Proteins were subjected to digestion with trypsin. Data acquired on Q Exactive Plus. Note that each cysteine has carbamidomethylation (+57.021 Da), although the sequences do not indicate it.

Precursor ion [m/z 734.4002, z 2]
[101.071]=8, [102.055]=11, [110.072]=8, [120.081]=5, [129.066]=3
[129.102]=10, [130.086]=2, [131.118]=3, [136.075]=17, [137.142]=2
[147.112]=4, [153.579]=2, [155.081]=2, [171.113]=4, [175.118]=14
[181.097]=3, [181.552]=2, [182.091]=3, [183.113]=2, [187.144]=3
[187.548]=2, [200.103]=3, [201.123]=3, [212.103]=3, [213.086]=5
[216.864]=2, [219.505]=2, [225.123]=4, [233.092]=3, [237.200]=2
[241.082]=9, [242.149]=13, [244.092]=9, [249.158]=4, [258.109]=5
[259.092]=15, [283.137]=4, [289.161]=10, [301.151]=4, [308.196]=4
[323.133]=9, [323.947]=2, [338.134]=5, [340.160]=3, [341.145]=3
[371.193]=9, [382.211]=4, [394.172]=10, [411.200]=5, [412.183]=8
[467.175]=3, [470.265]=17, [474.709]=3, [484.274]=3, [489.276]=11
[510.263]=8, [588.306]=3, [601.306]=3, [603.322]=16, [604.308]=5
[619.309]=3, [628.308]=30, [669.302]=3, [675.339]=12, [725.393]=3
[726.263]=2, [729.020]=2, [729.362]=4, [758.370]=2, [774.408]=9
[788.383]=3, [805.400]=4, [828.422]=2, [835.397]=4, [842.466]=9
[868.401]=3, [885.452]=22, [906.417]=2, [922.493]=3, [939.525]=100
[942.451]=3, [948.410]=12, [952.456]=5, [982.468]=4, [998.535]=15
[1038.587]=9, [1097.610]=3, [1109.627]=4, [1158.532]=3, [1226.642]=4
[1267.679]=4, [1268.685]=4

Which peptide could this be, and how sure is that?
LQEVLGVQTGGPGGR (prob. 99%)

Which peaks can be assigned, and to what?
175.118 is y1, 289.161 is y3, 601.306 is y7, 301.151 is y7(2+), 729.362 is y8, 828.422 is y9, 885.452 is y10, 998.535 is y11, 1097.610 is y12, 1226.642 is y13, 242.149 is b2, 371.193 is b3, 470.265 is b4, 225.123 is b2-NH3, 725.393 is parent-H2O(2+), 101.071 is immonium Q, 102.055 is immonium E

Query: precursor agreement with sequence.
m/z (calc) = 734.3993; error = +1.2 ppm.

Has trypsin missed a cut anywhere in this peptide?
Missed sites: 0.

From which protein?
Dual specificity tyrosine-phosphorylation-regulated kinase 1B (Dyrk1b, Q9Z188), residues 375 to 389.

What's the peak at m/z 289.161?
m/z 289.161 corresponds to y3, i.e. the last 3 residues (GGR), charge 1+.